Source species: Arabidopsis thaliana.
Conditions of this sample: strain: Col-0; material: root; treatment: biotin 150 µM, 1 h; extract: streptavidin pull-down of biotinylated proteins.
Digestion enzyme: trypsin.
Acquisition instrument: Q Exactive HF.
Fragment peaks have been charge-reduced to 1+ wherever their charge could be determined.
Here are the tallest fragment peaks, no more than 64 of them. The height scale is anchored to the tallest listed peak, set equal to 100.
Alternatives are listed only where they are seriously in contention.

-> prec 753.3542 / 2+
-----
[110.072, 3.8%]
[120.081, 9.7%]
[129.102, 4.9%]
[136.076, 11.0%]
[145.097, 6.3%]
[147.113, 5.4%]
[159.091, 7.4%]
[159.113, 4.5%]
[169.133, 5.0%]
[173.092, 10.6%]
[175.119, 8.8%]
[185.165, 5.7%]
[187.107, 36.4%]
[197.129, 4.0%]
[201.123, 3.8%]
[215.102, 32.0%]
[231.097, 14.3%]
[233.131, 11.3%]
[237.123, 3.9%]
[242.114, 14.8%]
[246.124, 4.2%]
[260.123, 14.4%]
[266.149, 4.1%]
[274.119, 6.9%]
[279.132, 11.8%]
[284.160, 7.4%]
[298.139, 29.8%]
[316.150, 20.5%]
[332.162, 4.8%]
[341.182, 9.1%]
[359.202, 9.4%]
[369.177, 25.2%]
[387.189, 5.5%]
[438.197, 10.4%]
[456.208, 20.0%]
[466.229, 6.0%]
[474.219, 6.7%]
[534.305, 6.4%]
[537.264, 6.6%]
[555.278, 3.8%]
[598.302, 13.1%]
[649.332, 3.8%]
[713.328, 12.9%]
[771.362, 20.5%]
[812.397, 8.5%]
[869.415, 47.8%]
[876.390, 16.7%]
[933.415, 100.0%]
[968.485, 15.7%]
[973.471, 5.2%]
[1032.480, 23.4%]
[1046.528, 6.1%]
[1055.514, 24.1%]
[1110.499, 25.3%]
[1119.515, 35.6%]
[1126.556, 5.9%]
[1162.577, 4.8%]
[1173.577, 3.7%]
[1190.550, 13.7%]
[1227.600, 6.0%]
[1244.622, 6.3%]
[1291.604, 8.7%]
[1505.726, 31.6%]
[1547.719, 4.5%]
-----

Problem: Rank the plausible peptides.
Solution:
- DVTASVGYDYM(ox)LR | 0.99

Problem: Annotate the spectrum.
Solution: 175.119 (y1 +R) | 598.302 (y4 +YM(ox)L) | 713.328 (y5 +D) | 876.390 (y6 +Y) | 933.415 (y7 +G) | 1032.480 (y8 +V) | 1119.515 (y9 +S) | 1190.550 (y10 +A) | 1291.604 (y11 +T) | 215.102 (b2 +DV) | 316.150 (b3 +T) | 387.189 (b4 +A) | 474.219 (b5 +S) | 534.305 (y4-64) | 649.332 (y5-64) | 812.397 (y6-64) | 869.415 (y7-64) | 968.485 (y8-64) | 1055.514 (y9-64) | 1126.556 (y10-64) | 1227.600 (y11-64) | 298.139 (b3-18) | 369.177 (b4-18) | 456.208 (b5-18) | 555.278 (b6-18) | 187.107 (a2) | 145.097 (int TA-28) | 173.092 (int TA) | 201.123 (int VT) | 242.114 (int TAS-18) | 260.123 (int TAS) | 136.076 (immonium Y)

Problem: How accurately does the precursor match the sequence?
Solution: Theoretical m/z 753.3507; mass error +4.7 ppm.

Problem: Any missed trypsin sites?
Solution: It has none.

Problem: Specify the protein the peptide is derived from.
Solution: Mitochondrial import receptor subunit TOM40-1 (TOM40-1, Q9LHE5), residues 247 to 259; the same sequence is also encoded elsewhere (other genes: 2).

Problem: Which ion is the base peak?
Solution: m/z: 933.415 | Ion: y7 | Description: the last 7 residues (GYDYMLR), charge 1+